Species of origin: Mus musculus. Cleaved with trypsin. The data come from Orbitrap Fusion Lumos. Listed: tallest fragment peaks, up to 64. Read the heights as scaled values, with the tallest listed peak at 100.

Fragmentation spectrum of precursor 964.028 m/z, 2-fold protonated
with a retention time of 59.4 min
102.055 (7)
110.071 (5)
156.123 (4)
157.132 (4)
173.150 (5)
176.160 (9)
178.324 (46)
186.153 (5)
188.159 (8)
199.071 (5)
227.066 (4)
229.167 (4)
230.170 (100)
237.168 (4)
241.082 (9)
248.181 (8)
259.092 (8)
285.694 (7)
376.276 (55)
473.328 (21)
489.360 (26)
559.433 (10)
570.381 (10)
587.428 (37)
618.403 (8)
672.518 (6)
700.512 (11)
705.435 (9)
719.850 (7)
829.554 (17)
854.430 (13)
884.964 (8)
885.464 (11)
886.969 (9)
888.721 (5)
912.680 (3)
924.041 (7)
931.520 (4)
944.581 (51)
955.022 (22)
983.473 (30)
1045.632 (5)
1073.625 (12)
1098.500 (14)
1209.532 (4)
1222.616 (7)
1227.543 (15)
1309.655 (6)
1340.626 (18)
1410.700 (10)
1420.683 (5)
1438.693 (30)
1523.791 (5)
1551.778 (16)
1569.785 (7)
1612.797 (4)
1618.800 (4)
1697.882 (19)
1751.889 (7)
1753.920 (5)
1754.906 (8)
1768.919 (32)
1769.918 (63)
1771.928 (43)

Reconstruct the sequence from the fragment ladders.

Charge 2+ and m/z 964.028 put the neutral mass of the precursor at 1926.041 Da.

y ladder, starting at 19.018 for water plus a proton, read from the C-terminus:
y1 376.276: +357.258 = K(+229.16)
y2 489.360: +113.084 = L/I
y3 618.403: +129.043 = E
y4 705.435: +87.032 = S
y5 854.430: +148.995 = C(+45.99)
y6 983.473: +129.043 = E
y7 1098.500: +115.027 = D
y8 1227.543: +129.043 = E
y9 1340.626: +113.083 = L/I
Step from the last y ion to MH+: 586.42 = K(+229.16) with the terminal +229.16

The b series goes from the N-terminus, and its starting value is a proton (1.007):
b1 587.428: +586.421 = K(+229.16) with the terminal +229.16
b2 700.512: +113.084 = L/I
b3 829.554: +129.042 = E
b4 944.581: +115.027 = D
b5 1073.625: +129.044 = E
b6 1222.616: +148.991 = C(+45.99)
b7 1309.655: +87.039 = S
b8 1438.693: +129.038 = E
b9 1551.778: +113.085 = L/I
Spacing between the final b ion and MH+ minus water: 357.26 = K(+229.16)

The spectrum is assigned to [TMT6plex]-K[TMT6plex]LEDEC[Methylthio]SELK[TMT6plex], calculated mass 1926.041 Da. Note that the steps do not separate L from I.

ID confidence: firm
Assignments:
  376.28 y1
  489.36 y2
  618.40 y3
  705.44 y4
  854.43 y5
  983.47 y6
  1098.50 y7
  1227.54 y8
  1340.63 y9
  587.43 b1
  700.51 b2
  829.55 b3
  944.58 b4
  1073.63 b5
  1222.62 b6
  1309.66 b7
  1438.69 b8
  719.85 b8^2+
  1551.78 b9
  1209.53 y8-H2O
  1420.68 b8-H2O
  559.43 a1
  672.52 a2
  1045.63 a5
  1410.70 a8
  1523.79 a9
  955.02 precursor-H2O^2+
  102.06 Imm-E
  230.17 tag ion